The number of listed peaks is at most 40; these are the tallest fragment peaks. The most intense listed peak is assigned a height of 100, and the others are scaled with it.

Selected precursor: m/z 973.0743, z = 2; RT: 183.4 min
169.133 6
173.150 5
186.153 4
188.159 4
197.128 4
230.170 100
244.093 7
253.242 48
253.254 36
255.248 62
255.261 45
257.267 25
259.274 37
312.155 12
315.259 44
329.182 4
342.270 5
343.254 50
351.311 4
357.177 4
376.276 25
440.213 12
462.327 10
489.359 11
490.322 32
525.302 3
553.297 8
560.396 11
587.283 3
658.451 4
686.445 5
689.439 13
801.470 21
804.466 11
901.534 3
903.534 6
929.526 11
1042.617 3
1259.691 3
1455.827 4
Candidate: [TMT6plex]-LIMRQQQEEALK[TMT6plex] - 0.90
Theoretical neutral mass: 1944.1232 Da | Error: +5.6 ppm | Intensity explained: 36% | Backbone bonds with an ion: 5 of 11
Fragment ions: 376.276 is y1, 489.359 is y2, 560.396 is y3, 689.439 is y4, 343.254 is b1, 315.259 is a1, 230.170 is intact tag

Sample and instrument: The sample was sourced from Mytilus galloprovincialis. Recorded for this sample: material: oocytes; multiplexed conditions: seawater control, DMSO 1.5 M, ethylene glycol 1.5 M, each cryoprotectant with flash freezing or monitored slow freezing; fraction: 5. The peptides result from digestion with trypsin. The mass spectrometer used for acquisition was LTQ Orbitrap Elite.